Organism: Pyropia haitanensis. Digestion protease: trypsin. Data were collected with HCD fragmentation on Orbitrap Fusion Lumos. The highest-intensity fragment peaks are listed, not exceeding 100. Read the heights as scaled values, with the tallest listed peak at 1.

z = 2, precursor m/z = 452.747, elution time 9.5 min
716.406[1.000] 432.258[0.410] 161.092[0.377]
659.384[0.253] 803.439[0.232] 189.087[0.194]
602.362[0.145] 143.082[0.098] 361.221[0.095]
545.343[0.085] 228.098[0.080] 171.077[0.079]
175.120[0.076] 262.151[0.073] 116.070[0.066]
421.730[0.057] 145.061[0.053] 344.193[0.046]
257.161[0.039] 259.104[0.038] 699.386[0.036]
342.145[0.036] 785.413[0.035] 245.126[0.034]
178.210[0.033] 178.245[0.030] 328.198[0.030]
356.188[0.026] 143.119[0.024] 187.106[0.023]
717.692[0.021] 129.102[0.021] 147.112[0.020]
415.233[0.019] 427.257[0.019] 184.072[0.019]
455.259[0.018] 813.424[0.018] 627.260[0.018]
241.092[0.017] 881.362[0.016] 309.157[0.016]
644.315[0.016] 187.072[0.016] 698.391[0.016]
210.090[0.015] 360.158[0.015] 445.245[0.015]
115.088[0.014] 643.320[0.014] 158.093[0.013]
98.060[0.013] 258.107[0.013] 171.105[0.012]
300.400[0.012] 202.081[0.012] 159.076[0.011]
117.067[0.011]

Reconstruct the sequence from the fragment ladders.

Converting the precursor at m/z 452.747 (2+) to neutral mass gives 903.479 Da.

y fragments, read from the C-terminus, starting with one water and one proton (19.018):
y1 175.120: +156.102 = R
y2 262.151: +87.031 = S
y3 361.221: +99.070 = V
y4 432.258: +71.037 = A
y5 545.343: +113.085 = L/I
y6 602.362: +57.019 = G
y7 659.384: +57.022 = G
y8 716.406: +57.022 = G
y9 803.439: +87.033 = S
Final y -> MH+: 101.05 = T

The match is TSGGGIAVSR (calculated mass 903.477 Da). Note that the steps do not separate L from I.

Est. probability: 99%
Annotated peaks:
117.07: int. SG-28
145.06: int. SG
158.09: y1-17
161.09: a2
171.08: b2-18
175.12: y1
184.07: int. SGG-18
187.11: int. VS
189.09: b2
202.08: int. SGG
228.10: b3-18
245.13: y2-17
259.10: int. SGGG
262.15: y2
342.15: b5-18
344.19: y3-17
361.22: y3
415.23: y4-17
432.26: y4
545.34: y5
602.36: y6
659.38: y7
698.39: y8-18
699.39: y8-17
716.41: y8
803.44: y9